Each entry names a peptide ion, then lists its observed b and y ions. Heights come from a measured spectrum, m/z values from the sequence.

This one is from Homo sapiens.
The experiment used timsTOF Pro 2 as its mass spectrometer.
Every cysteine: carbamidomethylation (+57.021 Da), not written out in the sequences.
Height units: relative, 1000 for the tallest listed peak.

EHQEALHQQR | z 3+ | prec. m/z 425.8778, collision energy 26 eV
303.178/307 <y2>
341.193/404 <y5++>
395.167/96 <b3>
431.236/1000 <y3>
487.228/693 <b8++>
524.210/474 <b4>
568.295/667 <y4>
681.379/395 <y5>
752.416/96 <y6>
881.459/105 <y7>

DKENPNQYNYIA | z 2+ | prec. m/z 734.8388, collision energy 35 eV
373.172/436 <b3>
480.245/205 <y4>
487.215/692 <b4>
643.309/265 <y5>
771.367/316 <y6>
826.369/658 <b7>
982.463/103 <y8>
989.432/239 <b8>
1103.475/85 <b9>
1225.548/214 <y10>
1266.539/1000 <b10>
1379.623/179 <b11>

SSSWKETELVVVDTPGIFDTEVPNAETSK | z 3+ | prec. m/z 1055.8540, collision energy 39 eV
464.235/281 <y4>
524.751/365 <b9++>
574.285/281 <b10++>
576.278/417 <b5>
623.819/896 <b11++>
673.354/729 <b12++>
705.320/333 <b6>
725.857/240 <y13++>
730.867/479 <b13++>
746.368/667 <y7>
781.391/906 <b14++>
802.894/1000 <y15++>
845.436/458 <y8>
853.418/354 <y16++>
910.931/656 <y17++>
914.970/531 <b17++>
974.479/104 <y9>
988.504/104 <b18++>
1010.000/750 <y19++>
1046.018/385 <b19++>
1048.495/281 <b9>
1059.534/115 <y20++>
1075.527/260 <y10>
1096.542/146 <b20++>
1147.563/104 <b10>
1161.063/385 <b21++>
1180.597/229 <y22++>
1190.554/604 <y11>
1210.597/260 <b22++>
1246.631/281 <b11>
1337.622/354 <y12>
1345.700/104 <b12>
1416.185/104 <b26++>
1460.727/333 <b13>
1507.728/312 <y14>
1561.774/135 <b14>
1604.780/385 <y15>

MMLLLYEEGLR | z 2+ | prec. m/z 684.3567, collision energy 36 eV
263.088/590 <b2>
345.224/1000 <y3>
376.172/730 <b3>
474.267/430 <y4>
603.310/220 <y5>
766.373/340 <y6>
879.457/250 <y7>
992.541/530 <y8>
1105.625/220 <y9>

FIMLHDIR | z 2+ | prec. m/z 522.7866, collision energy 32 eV
261.160/337 <b2>
288.203/253 <y2>
392.200/400 <b3>
403.230/684 <y3>
540.289/1000 <y4>
653.373/263 <y5>
784.413/758 <y6>

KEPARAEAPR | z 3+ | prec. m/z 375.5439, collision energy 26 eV
272.172/403 <y2>
327.190/347 <b6++>
343.209/1000 <y3>
350.198/431 <y6++>
355.198/243 <b3>
385.717/986 <y7++>
426.235/236 <b4>
427.230/76 <b8++>
434.243/917 <y8++>
472.251/153 <y4>
498.765/146 <y9++>
543.289/875 <y5>

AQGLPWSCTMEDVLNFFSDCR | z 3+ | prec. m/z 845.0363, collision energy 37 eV
257.124/583 <b3>
335.150/361 <y2>
370.208/306 <b4>
450.177/542 <y3>
537.209/847 <y4>
653.341/153 <b6>
684.277/347 <y5>
701.309/181 <y11++>
831.345/708 <y6>
945.388/778 <y7>
1001.451/236 <b9>
1058.472/1000 <y8>
1272.568/181 <y10>
1376.561/319 <b12>
1532.651/542 <y12>

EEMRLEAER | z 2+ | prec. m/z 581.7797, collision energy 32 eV
375.199/860 <y3>
504.241/453 <y4>
546.234/313 <b4>
617.325/1000 <y5>
659.318/67 <b5>
788.361/407 <b6>
859.398/560 <b7>
904.467/293 <y7>
988.440/720 <b8>